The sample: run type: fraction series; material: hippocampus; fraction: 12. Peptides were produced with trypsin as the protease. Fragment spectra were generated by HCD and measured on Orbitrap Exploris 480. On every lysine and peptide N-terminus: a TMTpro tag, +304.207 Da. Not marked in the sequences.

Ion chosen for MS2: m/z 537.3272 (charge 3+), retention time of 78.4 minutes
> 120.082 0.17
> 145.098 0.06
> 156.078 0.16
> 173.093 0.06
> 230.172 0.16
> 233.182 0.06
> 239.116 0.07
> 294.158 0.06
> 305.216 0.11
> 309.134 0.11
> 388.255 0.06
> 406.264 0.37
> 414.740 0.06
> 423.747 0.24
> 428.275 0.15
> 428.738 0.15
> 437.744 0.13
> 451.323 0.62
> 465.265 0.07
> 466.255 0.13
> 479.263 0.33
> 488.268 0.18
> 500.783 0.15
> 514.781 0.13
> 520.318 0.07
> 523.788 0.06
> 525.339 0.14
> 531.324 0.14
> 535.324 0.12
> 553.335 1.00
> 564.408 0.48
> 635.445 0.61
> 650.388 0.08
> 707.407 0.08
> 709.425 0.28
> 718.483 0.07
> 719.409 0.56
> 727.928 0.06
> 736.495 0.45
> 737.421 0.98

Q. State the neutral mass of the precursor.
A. Result 1608.960 Da; calc: (m/z − 1.00728) × 3.

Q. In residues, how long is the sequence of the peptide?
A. A total of 9 residues.

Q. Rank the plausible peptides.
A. TFPSHTALK (0.99)

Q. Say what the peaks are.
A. 120.082 [immonium F] | 145.098 [internal TA-CO] | 173.093 [internal TA] | 239.116 [internal HT] | 305.216 [intact tag] | 406.264 [b1] | 428.275 [y5-H2O++] | 428.738 [b5-H2O++] | 437.744 [b5++] | 451.323 [y1] | 479.263 [b6-H2O++] | 488.268 [b6++] | 514.781 [b7-H2O++] | 520.318 [y7-H2O++] | 523.788 [b7++] | 525.339 [a2] | 531.324 [p-H2O+++] | 535.324 [b2-H2O] | 553.335 [b2] | 564.408 [y2] | 635.445 [y3] | 650.388 [b3] | 709.425 [a4] | 718.483 [y4-H2O] | 719.409 [b4-H2O] | 736.495 [y4] | 737.421 [b4]

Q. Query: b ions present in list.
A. b1, b2, b3, b4, b5, b6 and b7.

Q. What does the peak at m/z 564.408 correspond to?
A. m/z 564.408 = y2; the last 2 residues (LK), charge 1+.

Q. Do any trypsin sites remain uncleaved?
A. Zero missed sites.